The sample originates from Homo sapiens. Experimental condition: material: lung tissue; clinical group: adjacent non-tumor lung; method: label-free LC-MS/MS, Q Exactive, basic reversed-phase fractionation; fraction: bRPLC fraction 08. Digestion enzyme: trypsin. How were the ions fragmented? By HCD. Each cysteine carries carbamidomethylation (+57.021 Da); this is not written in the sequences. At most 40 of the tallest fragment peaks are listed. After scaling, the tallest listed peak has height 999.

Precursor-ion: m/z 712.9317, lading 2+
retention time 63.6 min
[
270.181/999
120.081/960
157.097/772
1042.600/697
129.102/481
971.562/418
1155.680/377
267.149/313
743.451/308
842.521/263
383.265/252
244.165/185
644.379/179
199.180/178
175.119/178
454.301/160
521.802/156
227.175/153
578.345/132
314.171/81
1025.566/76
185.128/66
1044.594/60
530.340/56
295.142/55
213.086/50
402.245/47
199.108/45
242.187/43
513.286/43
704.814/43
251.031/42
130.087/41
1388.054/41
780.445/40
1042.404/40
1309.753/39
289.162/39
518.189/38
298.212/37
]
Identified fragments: 175.12 = y1 | 289.16 = y2 | 402.25 = y3 | 530.34 = y4 | 644.38 = y5 | 743.45 = y6 | 842.52 = y7 | 971.56 = y8 | 1042.60 = y9 | 521.80 = y9²⁺ | 1155.68 = y10 | 578.35 = y10²⁺ | 157.10 = b1 | 270.18 = b2 | 383.27 = b3 | 454.30 = b4 | 1025.57 = y9-NH3 | 513.29 = y9-NH3²⁺ | 129.10 = a1 | 242.19 = a2 | 185.13 = internal IA | 199.18 = internal II-CO | 227.18 = internal II | 298.21 = internal IIA | 314.17 = internal IAE
Possible sequences:
  [Carbamyl]-IIIAEVVNKINR: almost certain
Precursor error: -1.6 ppm
Intensity explained: 76%
Taxon: Homo sapiens
Residues whose order the peaks leave open: none